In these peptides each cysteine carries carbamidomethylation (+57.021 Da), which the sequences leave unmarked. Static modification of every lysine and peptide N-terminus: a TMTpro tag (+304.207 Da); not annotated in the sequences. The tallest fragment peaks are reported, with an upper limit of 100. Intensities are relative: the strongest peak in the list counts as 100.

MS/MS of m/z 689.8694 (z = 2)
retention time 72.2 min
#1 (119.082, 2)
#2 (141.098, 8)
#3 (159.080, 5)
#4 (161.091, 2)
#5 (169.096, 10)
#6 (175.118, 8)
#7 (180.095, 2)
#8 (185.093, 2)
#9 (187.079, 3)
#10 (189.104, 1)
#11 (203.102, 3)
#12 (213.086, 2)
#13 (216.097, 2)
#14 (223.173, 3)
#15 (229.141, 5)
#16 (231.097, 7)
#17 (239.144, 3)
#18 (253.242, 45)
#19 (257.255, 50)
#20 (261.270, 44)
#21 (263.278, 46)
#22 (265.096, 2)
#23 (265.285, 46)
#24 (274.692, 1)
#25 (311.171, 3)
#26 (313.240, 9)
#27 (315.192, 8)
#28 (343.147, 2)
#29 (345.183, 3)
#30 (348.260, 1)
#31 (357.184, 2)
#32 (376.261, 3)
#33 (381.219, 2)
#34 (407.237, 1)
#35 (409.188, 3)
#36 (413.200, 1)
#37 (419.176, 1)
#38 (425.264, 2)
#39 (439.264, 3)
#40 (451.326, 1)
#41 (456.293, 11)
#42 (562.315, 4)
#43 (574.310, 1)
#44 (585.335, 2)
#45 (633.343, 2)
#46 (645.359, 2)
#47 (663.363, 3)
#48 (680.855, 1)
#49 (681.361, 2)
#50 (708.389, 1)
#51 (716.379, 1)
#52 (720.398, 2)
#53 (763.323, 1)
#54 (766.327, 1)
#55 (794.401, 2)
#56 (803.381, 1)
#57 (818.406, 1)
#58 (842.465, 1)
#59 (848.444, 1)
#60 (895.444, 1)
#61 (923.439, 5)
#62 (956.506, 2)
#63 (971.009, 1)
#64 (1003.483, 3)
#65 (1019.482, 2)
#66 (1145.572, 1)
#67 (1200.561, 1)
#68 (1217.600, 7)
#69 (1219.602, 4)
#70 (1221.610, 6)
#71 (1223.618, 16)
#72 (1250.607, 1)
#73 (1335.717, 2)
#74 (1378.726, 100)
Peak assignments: 175.118 is y1, 456.293 is y4, 585.335 is y5, 716.379 is y6, 1003.483 is y9, 562.315 is b3, 663.363 is b4, 794.401 is b5, 923.439 is b6, 439.264 is y4-NH3, 645.359 is b4-H2O, 348.260 is a1, 680.855 is p-H2O++, 681.361 is p-NH3++, 1378.726 is p
Putative peptide: AGETMEPALR [90%]
Formula: C52[13C]7H100N14[15N]2O19S
Precursor mass error: -0.3 ppm
Share of listed intensity explained: 27%
Backbone bonds with an ion: 6 of 9
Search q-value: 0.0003
Measured neutral mass: 1377.724 Da

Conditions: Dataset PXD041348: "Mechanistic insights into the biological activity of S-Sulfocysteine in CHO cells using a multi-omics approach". Sample source (organism): Cricetulus griseus. Experimental condition: run type: fraction series; strain: CHO-K1 GS; material: cells; extract: tryptic peptides, high pH reversed-phase fraction; fraction: fraction 1. Digestion protease: trypsin. Instrument: timsTOF Pro.